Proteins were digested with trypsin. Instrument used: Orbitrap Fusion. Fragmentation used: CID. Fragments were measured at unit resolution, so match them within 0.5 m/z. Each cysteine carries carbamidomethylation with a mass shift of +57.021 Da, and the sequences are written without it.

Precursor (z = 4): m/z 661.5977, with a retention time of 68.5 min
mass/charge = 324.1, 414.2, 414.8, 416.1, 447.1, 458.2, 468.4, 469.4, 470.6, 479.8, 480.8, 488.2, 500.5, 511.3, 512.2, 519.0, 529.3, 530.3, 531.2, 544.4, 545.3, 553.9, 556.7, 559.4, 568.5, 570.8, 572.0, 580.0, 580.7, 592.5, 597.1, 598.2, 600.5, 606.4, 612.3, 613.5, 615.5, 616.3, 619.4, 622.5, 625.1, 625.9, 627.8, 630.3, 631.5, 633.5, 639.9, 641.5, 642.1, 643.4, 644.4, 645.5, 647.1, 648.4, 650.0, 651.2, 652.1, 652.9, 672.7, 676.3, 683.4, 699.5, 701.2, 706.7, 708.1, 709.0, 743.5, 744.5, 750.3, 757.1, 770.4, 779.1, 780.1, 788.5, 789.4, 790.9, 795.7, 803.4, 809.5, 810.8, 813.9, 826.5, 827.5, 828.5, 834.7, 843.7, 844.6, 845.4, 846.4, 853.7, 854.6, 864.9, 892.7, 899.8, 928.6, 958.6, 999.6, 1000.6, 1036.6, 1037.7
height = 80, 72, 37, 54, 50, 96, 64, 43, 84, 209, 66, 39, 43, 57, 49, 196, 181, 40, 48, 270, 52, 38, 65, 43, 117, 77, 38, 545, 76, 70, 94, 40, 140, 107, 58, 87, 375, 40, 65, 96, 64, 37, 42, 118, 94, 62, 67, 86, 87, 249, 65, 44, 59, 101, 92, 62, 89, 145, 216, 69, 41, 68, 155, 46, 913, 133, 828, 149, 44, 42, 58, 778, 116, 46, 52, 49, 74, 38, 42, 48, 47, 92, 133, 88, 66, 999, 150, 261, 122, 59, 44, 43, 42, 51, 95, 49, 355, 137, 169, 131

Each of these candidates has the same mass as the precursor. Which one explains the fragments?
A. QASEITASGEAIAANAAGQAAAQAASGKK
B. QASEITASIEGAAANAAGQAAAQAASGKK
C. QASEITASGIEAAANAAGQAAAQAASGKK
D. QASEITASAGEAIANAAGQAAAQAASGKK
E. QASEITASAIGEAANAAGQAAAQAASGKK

C fits best.

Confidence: confident, 99%
Fragment ions: 615.5 -> y14(2+); 672.7 -> y15(2+); 843.7 -> y19(2+); 600.5 -> y20(3+); 928.6 -> y21(2+); 529.3 -> b5; 630.3 -> b6; 701.2 -> b7; 788.5 -> b8; 845.4 -> b9; 958.6 -> b10; 827.5 -> b9-H2O; 580.0 -> y13(2+) or b12(2+); 708.1 -> y16(2+) or b15(2+); 743.5 -> y17(2+) or b16(2+); 779.1 -> y18(2+) or b17(2+); 530.3 -> b5 iso1; 828.5 -> b9-H2O iso1; 846.4 -> b9 iso1